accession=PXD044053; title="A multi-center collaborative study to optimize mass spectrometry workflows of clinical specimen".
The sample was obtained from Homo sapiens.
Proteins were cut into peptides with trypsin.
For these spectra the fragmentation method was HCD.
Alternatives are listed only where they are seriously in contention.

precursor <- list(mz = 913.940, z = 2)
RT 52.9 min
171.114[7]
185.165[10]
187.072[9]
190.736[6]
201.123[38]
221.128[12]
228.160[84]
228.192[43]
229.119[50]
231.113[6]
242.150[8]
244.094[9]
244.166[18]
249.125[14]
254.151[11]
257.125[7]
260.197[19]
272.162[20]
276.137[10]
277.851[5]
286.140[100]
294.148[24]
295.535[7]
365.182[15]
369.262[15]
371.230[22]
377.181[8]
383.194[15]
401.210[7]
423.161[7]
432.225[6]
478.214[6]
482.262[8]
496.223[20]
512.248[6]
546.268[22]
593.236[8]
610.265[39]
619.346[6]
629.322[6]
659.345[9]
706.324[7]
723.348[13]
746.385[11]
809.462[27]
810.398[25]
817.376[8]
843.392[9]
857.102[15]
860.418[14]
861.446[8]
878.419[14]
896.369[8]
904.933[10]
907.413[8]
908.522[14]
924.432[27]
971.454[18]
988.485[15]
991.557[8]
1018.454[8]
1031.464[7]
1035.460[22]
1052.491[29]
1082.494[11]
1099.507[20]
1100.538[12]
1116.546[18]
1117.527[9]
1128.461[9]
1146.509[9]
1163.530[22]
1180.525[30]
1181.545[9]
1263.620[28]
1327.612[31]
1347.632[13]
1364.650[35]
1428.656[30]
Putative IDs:
* VEGLTFQQNSLNW(ox)M(ox)K	75%
Observed mass: 1825.865 Da
What each peak is: 201.123 a2, 229.119 b2, 254.151 internal GLT-H2O, 272.162 internal GLT, 276.137 y2-H2O, 286.140 b3, 294.148 y2, 377.181 internal TFQ, 432.225 y3-CH4SO, 478.214 y3-H2O, 482.262 b5-H2O, 496.223 y3, 546.268 y4-CH4SO, 593.236 y4-NH3, 610.265 y4, 629.322 b6-H2O, 706.324 y5-NH3, 723.348 y5, 746.385 y6-CH4SO, 904.933 prec-H2O++, 907.413 y7-NH3, 924.432 y7, 988.485 y8-CH4SO, 1035.460 y8-NH3, 1052.491 y8, 1116.546 y9-CH4SO, 1163.530 y9-NH3, 1180.525 y9, 1263.620 y10-CH4SO, 1327.612 y10, 1428.656 y11